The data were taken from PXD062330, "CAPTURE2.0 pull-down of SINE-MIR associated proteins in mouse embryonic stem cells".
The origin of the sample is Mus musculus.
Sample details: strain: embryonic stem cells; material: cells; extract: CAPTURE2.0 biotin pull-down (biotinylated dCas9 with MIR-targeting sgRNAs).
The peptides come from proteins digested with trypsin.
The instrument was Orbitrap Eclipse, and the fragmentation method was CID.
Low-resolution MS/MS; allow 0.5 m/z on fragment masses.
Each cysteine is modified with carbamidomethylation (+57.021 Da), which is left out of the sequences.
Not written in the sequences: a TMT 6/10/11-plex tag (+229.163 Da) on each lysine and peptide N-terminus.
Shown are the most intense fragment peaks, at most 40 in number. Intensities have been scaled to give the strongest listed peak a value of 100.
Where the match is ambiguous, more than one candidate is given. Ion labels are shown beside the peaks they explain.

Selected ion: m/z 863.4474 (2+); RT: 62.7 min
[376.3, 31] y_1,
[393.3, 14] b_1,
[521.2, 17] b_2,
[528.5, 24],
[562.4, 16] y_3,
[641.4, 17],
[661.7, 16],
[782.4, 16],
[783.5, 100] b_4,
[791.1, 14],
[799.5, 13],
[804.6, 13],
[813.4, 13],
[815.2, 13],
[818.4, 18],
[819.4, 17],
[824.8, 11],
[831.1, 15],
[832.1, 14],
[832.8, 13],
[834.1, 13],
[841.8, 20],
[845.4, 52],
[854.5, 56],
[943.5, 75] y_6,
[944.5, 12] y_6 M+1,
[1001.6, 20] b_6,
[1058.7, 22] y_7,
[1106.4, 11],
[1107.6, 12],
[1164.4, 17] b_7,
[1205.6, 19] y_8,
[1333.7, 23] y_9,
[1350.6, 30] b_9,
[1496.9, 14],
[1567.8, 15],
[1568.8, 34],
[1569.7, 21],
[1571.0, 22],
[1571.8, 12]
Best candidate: YQFDAFYGEK (confident)
Modifications: only the fixed ones | Formula: C77[13C]8H118N14[15N]2O22 | Explained intensity: 44% | Backbone bonds with an ion: 7 of 9 | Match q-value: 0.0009 | Protein match: Kinesin-like protein KIF22 (Kif22, Q3V300) | Position in protein: 83-92 | Taxon: Mus musculus | Observed mass: 1724.880 Da | Residues whose order the peaks leave open: A5-F6, G8-E9